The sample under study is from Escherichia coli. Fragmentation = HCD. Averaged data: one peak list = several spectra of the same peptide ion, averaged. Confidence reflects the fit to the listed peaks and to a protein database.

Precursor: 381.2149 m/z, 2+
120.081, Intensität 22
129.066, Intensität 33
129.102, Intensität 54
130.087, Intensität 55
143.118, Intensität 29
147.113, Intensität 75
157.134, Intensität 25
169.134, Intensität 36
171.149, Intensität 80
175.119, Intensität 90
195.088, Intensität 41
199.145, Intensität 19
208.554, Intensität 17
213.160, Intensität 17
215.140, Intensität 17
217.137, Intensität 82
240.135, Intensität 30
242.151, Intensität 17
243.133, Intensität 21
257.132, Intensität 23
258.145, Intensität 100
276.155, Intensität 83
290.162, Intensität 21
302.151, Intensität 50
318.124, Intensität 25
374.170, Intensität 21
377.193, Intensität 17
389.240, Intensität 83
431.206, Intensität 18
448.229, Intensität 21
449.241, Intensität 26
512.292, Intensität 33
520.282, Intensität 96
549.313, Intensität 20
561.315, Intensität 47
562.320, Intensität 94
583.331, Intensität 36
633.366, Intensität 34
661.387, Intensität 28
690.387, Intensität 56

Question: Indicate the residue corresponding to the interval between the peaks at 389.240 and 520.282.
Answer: A residue mass of 131.040, that of methionine (M), matches the observed gap of 131.042.

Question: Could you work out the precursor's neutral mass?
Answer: With 1.00728 as the proton mass, (m/z − 1.00728) × 2 = 760.415 Da.

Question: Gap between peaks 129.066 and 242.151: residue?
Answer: The residue matching the gap of 113.085 is leucine or isoleucine (L/I), residue mass 113.084.

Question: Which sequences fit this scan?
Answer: AGLMLEK
Confidence: 0.99
Other contenders: n/a

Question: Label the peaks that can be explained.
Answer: 147.113 = y1+, 276.155 = y2+, 389.240 = y3+, 520.282 = y4+, 633.366 = y5+, 690.387 = y6+, 129.066 = b2+, 242.151 = b3+, 129.102 = y1-H2O+, 130.087 = y1-NH3+, 258.145 = y2-H2O+, 302.151 = internal-GLM, 374.170 = internal-MLE

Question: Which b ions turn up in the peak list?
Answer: b2 and b3.

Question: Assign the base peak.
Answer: The ion at m/z 258.145 is y2-H2O+, corresponding to the last 2 residues (EK), charge 1+ after loss of water.